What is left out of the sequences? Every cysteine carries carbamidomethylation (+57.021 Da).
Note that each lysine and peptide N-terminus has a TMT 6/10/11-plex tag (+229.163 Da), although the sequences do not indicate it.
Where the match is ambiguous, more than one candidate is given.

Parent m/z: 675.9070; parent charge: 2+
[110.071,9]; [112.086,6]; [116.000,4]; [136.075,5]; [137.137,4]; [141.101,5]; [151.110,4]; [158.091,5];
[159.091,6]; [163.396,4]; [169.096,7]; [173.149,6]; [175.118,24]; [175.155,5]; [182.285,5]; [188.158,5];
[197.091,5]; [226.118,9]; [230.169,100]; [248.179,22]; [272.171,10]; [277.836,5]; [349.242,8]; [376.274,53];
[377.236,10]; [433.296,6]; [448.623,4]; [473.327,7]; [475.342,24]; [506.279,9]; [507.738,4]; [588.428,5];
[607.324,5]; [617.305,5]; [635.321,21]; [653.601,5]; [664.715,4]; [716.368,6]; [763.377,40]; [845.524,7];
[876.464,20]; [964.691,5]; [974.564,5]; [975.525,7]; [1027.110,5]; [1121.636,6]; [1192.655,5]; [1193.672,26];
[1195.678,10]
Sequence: FEEQIVK
Match confidence: 0.99
Mods: only the fixed ones
Precursor mass error: +2.5 ppm
Intensity explained: 56%
Stretches of unproven order: none
Ions assigned: 230.169 [tag ion]; 349.242 [a1]; 376.274 [y1]; 377.236 [b1]; 475.342 [y2]; 506.279 [b2]; 588.428 [y3]; 607.324 [a3]; 617.305 [b3-H2O]; 635.321 [b3]; 763.377 [b4]; 845.524 [y5]; 876.464 [b5]; 974.564 [y6]; 975.525 [b6]

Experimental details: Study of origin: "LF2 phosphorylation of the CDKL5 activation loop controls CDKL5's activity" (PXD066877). The sample derives from Chlamydomonas reinhardtii. Flagella proteins separated by SDS-PAGE, in-gel trypsin digestion, TMT 6-plex labelling, high-pH reversed-phase fractionation (8 fractions) or Fe-NTA phosphopeptide enrichment; nanoLC C18 on Q Exactive Plus or Orbitrap Fusion. Recorded for this sample: method: TMT 6-plex, Q Exactive Plus. Enzymatic digestion was performed using trypsin. Ions fragmented via HCD.